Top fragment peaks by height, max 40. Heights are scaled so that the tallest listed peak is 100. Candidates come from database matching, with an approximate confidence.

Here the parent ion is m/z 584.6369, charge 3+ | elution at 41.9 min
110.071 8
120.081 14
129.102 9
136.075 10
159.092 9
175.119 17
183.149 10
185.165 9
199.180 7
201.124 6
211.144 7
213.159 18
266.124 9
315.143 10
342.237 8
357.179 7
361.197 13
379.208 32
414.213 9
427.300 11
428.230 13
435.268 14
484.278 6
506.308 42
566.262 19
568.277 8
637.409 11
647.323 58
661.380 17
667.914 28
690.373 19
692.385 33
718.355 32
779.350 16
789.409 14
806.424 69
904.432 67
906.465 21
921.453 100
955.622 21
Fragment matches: y1 (175.119), y3 (435.268), y4 (506.308), y5 (692.385), y6 (806.424), y7 (921.453), b2 (266.124), b3 (379.208), b6 (647.323), b7 (718.355), y7-NH3 (904.432), b3-H2O (361.197), int. IP-CO (183.149), int. IP (211.144), imm. H (110.071), imm. F (120.081), imm. W (159.092)
Candidate sequences:
1. HQIPGNALDNWAFLR | 99%
Calculated mass: 1750.8903 Da
Precursor mass error: -0.8 ppm
Bonds covered: 10 of 14
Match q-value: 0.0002
Protein match: Uncharacterized protein (PPAR00522_LOCUS5786, A0A7S0YCV2)
Protein positions: 57-71

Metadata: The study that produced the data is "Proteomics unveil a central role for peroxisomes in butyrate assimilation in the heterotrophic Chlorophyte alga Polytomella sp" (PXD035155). Species: Polytomella sp. SAG 198.80. Experimental condition: strain: SAG 198.80; material: cells; medium: HBP medium with butyrate (1 gC/L); time: exponential growth phase. The protein sample was treated with trypsin for digestion. Instrument: Q Exactive HF.